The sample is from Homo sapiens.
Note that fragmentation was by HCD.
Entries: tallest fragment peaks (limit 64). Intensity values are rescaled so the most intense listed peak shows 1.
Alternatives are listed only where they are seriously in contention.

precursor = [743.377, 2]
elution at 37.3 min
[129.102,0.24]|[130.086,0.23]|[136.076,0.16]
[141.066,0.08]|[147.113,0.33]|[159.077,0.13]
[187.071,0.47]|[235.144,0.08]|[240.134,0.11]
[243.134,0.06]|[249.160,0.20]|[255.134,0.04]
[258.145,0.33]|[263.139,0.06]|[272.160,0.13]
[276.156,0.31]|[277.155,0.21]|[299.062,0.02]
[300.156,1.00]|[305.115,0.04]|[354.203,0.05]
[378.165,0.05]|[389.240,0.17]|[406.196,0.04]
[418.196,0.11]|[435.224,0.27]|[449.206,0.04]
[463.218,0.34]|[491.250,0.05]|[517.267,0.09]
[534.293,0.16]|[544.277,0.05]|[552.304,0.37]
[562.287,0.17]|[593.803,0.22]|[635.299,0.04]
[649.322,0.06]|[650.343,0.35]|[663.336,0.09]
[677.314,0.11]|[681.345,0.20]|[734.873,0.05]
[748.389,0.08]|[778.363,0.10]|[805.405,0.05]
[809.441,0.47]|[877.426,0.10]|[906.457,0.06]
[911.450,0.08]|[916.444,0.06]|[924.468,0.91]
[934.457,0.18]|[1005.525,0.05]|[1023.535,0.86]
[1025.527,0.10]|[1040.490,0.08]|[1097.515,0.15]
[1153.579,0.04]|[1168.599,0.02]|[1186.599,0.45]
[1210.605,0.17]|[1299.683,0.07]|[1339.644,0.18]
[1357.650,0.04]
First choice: GELYVDKEYLEK
P(correct): 99%
Modifications: none
Monoisotopic mass: 1484.7399 Da
Share of listed intensity explained: 89%
Bond coverage: 10 of 11
From protein: Outer dynein arm-docking complex subunit 4 (ODAD4, Q96NG3)
Location: 192-203
Taxon: Homo sapiens
Precursor neutral mass: 1484.739 Da
Residues whose order the peaks leave open: G1-E2
Fragment annotation:
129.10  y1-H2O
130.09  y1-NH3
136.08  imm. Y
147.11  y1
159.08  a2
187.07  b2
235.14  internal-YV-CO
243.13  internal-EL
249.16  internal-LY-CO
258.15  y2-H2O
263.14  internal-YV
272.16  a3
276.16  y2
277.16  internal-LY
300.16  b3
378.17  internal-YVD
389.24  y3
406.20  internal-ELY
435.22  a4
463.22  b4
491.25  internal-LYVD
534.29  y4-H2O
544.28  b5-H2O
552.30  y4
562.29  b5
593.80  y9++
649.32  a6
650.34  y10++
663.34  y5-H2O
677.31  b6
681.35  y5
805.41  b7
809.44  y6
906.46  y7-H2O
916.44  b8-H2O
924.47  y7
934.46  b8
1005.53  y8-H2O
1023.54  y8
1097.52  b9
1168.60  y9-H2O
1186.60  y9
1210.61  b10
1299.68  y10
1339.64  b11